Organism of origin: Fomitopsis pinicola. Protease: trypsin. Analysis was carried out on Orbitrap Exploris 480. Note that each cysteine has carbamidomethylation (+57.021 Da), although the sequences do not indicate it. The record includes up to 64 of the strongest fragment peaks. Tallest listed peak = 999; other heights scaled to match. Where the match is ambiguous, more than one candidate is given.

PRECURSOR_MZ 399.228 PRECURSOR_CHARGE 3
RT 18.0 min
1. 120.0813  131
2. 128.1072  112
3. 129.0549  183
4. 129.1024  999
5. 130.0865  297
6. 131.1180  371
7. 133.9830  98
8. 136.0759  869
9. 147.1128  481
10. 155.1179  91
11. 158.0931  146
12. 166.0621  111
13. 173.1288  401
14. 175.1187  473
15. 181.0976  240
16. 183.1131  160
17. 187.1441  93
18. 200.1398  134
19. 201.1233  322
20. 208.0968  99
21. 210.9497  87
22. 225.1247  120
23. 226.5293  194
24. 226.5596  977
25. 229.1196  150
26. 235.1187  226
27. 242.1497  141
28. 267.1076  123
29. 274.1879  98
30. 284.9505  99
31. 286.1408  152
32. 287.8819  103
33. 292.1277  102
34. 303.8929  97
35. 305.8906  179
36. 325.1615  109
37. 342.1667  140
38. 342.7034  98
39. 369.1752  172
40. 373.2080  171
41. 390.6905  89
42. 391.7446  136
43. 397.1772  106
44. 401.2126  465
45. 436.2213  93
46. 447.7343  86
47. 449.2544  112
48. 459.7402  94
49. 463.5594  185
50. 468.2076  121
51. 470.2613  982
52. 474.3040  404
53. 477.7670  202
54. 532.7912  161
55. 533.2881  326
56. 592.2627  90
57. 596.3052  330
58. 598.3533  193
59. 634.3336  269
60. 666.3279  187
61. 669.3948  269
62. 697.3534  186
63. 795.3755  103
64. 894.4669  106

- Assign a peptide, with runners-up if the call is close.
  1) LQGDLAKPPEK - almost certain, 99%

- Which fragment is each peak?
  129.10 y1-H2O | 470.26 y4 | 147.11 y1 | 533.29 y10-NH3 2+ | 130.09 y1-NH3 | 669.39 y6 | 477.77 y9 2+ | 598.35 y5 | 373.21 y3 | 532.79 y10-H2O 2+ | 286.14 internal-GDL | 242.15 b2 | 391.74 y7 2+ | 225.12 b2-NH3 | 449.25 y8 2+

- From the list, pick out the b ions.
  b2.